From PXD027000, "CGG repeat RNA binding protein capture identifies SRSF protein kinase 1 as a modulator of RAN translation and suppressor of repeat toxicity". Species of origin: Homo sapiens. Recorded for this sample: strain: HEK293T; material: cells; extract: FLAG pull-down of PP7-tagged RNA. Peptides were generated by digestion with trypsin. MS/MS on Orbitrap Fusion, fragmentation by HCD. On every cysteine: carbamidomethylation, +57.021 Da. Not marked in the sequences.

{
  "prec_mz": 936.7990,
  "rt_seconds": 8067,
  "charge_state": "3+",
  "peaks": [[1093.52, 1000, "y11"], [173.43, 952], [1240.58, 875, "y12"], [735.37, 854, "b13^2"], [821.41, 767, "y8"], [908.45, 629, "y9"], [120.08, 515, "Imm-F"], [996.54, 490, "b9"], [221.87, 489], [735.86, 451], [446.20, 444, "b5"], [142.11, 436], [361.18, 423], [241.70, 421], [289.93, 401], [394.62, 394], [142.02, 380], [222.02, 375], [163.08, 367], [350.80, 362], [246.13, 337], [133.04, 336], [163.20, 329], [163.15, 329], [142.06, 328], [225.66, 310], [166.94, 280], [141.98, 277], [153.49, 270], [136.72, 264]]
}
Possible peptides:
1. SGPFGQIFR[Label:13C(6)]PDNFVFGQSGAGNNWAK[Label:2H(4)] (0.85)
2. other (0.15)
Mods: a heavy SILAC label on R9 and a SILAC label on K26
Calculated monoisotopic mass: 2807.3813 Da
Mass error: -2.2 ppm
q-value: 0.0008
Measured neutral mass: 2807.375 Da